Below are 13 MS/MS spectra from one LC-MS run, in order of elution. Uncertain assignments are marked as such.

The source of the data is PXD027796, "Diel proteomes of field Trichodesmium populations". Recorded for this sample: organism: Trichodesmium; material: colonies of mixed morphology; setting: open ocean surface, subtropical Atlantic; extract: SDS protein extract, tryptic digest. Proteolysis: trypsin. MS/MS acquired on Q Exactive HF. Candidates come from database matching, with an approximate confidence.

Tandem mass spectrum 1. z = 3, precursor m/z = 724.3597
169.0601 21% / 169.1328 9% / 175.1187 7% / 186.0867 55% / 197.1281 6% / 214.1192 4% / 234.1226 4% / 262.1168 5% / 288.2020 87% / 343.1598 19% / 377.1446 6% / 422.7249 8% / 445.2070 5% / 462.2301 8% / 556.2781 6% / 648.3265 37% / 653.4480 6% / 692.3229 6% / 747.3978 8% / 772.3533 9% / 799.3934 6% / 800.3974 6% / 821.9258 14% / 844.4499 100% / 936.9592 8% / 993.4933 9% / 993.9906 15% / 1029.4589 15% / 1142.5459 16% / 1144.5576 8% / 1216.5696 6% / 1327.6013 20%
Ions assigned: 175.1187 y1 +R, 288.2020 y2 +L, 648.3265 y6, 747.3978 y7 +V, 844.4499 y8 +P, 422.7249 y8++, 821.9258 y15++, 936.9592 y17++ +DD, 993.4933 y18++ +L, 186.0867 b2 +GQ, 772.3533 b7, 169.0601 b2-NH3, 169.1328 PV-CO internal, 197.1281 PV internal, 993.9906 y18++ isotope
Match: GQLDDSRPSNEKPVTGSDLR
Est. probability: 90%
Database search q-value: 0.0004

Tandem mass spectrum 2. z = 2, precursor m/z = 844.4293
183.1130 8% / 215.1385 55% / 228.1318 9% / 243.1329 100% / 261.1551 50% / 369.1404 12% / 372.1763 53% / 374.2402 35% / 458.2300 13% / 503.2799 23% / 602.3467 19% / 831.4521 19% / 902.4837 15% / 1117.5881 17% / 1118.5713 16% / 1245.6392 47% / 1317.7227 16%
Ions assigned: 261.1551 y2 +NK, 374.2402 y3 +L, 503.2799 y4 +E, 602.3467 y5 +V, 831.4521 y7 +TQ, 902.4837 y8 +A, 1117.5881 y10 +NT, 1245.6392 y12 +GA, 243.1329 b2 +LE, 372.1763 b3 +E, 215.1385 a2, 228.1318 QV internal
Match: LEEAGANTATQVELNK
Est. probability: 99%
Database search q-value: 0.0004

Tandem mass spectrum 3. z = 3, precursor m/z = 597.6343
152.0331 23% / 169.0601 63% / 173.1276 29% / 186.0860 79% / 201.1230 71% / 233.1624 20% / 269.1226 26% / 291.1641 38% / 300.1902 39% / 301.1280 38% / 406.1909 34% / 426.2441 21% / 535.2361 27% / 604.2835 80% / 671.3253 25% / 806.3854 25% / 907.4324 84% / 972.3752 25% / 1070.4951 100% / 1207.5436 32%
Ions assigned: 291.1641 y3 +GSK, 406.1909 y4 +D, 535.2361 y5 +E, 806.3854 y8 +GTL, 907.4324 y9 +T, 1070.4951 y10 +Y, 1207.5436 y11 +H, 604.2835 y11++, 186.0860 b2 +GQ, 169.0601 b2-NH3, 269.1226 b3-H2O, 173.1276 TV-CO internal, 201.1230 TV internal, 300.1902 TVV internal, 301.1280 HY internal
Match: GQTVVVHYTGTLEDGSK
Est. probability: 99%
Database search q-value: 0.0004

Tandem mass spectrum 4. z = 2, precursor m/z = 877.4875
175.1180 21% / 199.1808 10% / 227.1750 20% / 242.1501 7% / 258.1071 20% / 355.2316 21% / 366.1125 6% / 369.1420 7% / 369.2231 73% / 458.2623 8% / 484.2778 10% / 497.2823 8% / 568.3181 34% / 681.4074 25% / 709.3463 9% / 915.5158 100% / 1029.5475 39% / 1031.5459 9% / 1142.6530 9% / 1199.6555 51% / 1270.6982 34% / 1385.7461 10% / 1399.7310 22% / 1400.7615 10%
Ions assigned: nothing assigned
Match: unknown

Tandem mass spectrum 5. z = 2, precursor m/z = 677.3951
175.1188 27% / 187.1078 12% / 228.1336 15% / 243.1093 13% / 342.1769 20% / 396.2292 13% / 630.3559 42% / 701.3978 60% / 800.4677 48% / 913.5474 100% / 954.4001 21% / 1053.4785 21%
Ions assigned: 175.1188 y1 +R, 630.3559 y6, 701.3978 y7 +A, 800.4677 y8 +V, 913.5474 y9 +L, 228.1336 b3 +VGA, 342.1769 b4 +N, 243.1093 GAN internal
Match: VGANVLVAPGTSIR
Est. probability: 99%
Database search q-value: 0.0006

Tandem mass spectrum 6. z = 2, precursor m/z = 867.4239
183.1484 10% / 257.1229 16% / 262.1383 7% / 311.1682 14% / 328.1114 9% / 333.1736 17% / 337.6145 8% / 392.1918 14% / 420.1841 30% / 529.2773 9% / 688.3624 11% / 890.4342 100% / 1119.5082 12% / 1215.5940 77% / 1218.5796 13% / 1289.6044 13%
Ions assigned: 529.2773 y4, 890.4342 y7 +PTY, 1215.5940 y10 +PLD, 257.1229 b4, 420.1841 b5 +Y, 392.1918 a5
Match: AGGAYVPLDPTYPQER
Est. probability: 90%
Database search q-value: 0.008

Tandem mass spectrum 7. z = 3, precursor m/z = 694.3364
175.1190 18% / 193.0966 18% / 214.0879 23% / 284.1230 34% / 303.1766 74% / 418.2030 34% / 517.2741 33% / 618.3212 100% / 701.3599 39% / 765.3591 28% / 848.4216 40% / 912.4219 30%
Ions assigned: 175.1190 y1 +R, 303.1766 y3 +AG, 418.2030 y4 +D, 517.2741 y5 +V, 618.3212 y6 +T, 765.3591 y7 +M[Oxidation], 912.4219 y8 +F, 701.3599 y7-CH4SO, 848.4216 y8-CH4SO, 284.1230 PAD internal
Match: IKSEGANSPADVFM[Oxidation]TVDAGR
Est. probability: 90%
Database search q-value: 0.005

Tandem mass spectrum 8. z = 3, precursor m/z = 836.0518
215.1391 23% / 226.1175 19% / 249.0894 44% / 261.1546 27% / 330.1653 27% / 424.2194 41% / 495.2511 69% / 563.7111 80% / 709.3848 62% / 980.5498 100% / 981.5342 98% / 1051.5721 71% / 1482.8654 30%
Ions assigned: 261.1546 y2 +NK, 424.2194 y3 +Y, 495.2511 y4 +A, 709.3848 y6 +TL, 1051.5721 y10, 249.0894 b2 +M[Oxidation]T, 215.1391 TL internal, 330.1653 SEL internal
Match: M[Oxidation]TAM[Oxidation]SNASDNASELAGTLTLAYNK
Est. probability: 90%
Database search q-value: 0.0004

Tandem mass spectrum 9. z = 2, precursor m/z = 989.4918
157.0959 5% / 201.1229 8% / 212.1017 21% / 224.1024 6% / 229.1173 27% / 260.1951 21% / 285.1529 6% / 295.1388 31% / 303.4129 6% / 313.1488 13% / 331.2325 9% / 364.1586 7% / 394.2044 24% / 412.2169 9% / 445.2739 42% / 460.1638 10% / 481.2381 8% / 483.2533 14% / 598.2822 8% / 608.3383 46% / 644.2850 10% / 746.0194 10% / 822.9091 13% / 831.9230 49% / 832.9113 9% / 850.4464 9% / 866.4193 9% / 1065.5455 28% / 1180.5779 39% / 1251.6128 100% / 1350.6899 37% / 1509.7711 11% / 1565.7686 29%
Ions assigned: 260.1951 y2 +LK, 331.2325 y3 +A, 445.2739 y4 +N, 608.3383 y5 +Y, 1065.5455 y9, 1180.5779 y10 +D, 1251.6128 y11 +A, 1350.6899 y12 +V, 1565.7686 y15 +GGT, 831.9230 y16++ +P, 229.1173 b2 +ID, 822.9091 y16-H2O++, 866.4193 y17-H2O++, 201.1229 a2, 212.1017 PGG internal, 313.1488 PGGT internal, 412.2169 PGGTV internal, 460.1638 DSQE internal, 483.2533 PGGTVA internal
Match: IDSPGGTVADSQEIYNALK
Est. probability: 99%
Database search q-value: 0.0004

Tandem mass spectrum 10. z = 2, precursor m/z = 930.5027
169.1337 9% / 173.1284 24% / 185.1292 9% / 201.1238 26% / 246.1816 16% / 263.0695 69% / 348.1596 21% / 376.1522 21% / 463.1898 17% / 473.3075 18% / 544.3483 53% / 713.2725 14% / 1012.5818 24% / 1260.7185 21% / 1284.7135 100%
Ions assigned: 246.1816 y2 +VK, 473.3075 y4 +NI, 544.3483 y5 +A, 1284.7135 y13, 201.1238 b2 +TV, 348.1596 b3 +M[Oxidation], 463.1898 b4 +D, 173.1284 a2, 185.1292 IA internal, 263.0695 M[Oxidation]D internal, 376.1522 M[Oxidation]DI internal
Match: TVM[Oxidation]DIGGNQGTLIANIVK
Est. probability: 90%
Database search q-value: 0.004

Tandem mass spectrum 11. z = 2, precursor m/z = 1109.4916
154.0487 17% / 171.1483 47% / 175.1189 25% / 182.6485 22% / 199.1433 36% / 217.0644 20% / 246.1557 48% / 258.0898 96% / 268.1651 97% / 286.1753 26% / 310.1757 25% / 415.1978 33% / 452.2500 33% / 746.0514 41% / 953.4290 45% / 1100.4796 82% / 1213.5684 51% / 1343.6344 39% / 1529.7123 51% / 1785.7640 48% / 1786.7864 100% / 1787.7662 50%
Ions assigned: 310.1757 y2 +YK, 452.2500 y4 +AA, 953.4290 y8, 1100.4796 y9 +F, 1213.5684 y10 +L, 1785.7640 y14, 199.1433 b2 +VV, 286.1753 b3 +S, 268.1651 b3-H2O, 415.1978 b4-H2O, 171.1483 a2, 258.0898 PC[Carbamidomethyl] internal
Match: VVSM[Oxidation]PC[Carbamidomethyl]WELFEEQDAAYK
Est. probability: 90%
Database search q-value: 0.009

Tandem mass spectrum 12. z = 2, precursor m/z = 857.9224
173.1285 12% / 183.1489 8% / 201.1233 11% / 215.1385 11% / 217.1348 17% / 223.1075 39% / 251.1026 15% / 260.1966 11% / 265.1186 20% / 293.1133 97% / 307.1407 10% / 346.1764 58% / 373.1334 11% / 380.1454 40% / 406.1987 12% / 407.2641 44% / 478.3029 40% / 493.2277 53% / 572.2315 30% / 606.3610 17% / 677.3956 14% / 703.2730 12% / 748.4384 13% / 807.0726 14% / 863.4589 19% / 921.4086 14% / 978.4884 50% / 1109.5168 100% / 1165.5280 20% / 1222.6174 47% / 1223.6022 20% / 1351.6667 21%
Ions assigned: 260.1966 y2 +LK, 407.2641 y3 +F, 478.3029 y4 +A, 606.3610 y5 +Q, 677.3956 y6 +A, 748.4384 y7 +A, 863.4589 y8 +D, 978.4884 y9 +D, 1109.5168 y10 +M, 1222.6174 y11 +I, 1351.6667 y12 +E, 201.1233 b2 +LS, 493.2277 b4 +YE, 346.1764 b3-H2O, 173.1285 a2, 223.1075 SY-CO internal, 251.1026 SY internal, 265.1186 YE-CO internal, 293.1133 YE internal, 373.1334 DDAA internal, 380.1454 SYE internal, 406.1987 YEI internal
Match: LSYEIMDDAAQAFLK
Est. probability: 99%
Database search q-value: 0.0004

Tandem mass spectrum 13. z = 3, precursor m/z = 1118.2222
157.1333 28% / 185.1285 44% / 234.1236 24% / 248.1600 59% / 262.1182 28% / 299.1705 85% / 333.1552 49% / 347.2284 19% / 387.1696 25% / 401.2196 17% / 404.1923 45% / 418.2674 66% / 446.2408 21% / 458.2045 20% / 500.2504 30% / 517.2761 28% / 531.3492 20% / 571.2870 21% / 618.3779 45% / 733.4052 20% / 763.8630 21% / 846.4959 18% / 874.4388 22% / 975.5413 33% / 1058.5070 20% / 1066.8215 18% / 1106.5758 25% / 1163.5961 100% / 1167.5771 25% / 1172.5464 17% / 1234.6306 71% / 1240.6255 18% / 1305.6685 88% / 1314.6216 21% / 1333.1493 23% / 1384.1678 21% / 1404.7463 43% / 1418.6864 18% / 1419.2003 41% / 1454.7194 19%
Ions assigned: nothing assigned
Match: no reliable match